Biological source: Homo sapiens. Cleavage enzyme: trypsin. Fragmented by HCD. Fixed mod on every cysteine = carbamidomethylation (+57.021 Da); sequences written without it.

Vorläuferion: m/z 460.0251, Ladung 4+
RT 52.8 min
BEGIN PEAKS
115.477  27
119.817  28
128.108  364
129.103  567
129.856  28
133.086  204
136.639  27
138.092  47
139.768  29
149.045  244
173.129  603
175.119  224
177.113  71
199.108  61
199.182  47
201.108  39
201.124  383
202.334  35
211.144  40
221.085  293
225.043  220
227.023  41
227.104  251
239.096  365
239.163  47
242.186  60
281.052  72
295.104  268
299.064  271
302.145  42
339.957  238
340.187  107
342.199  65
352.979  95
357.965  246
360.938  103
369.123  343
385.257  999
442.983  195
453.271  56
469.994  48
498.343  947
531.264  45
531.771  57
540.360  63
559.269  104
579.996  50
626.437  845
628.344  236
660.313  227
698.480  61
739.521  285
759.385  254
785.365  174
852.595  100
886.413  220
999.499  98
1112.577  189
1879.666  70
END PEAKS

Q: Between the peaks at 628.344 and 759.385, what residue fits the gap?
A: The observed gap, 131.041, agrees with the residue mass of methionine (M), 131.040.

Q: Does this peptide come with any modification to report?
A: Modifications to report: none.

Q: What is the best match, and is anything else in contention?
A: VTVRDGMPELLKLPLR, probability 99%

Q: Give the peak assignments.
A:
173.129: a2
175.119: y1
199.108: int. PE-CO
201.124: b2
211.144: int. LP
227.104: int. PE
242.186: int. LK
340.187: int. PEL
385.257: y3
453.271: int. PELL
498.343: y4
626.437: y5
628.344: b6
739.521: y6
759.385: b7

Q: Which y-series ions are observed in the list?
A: y1, y3, y4, y5 and y6.

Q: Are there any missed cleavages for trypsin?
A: Missed sites: 2, after R4 and K12.

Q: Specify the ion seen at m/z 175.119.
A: The peak at m/z 175.119 is y1: the last residue (R), charge 1+.

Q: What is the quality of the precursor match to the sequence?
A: Theory gives m/z 460.0237; the error is then +3.1 ppm.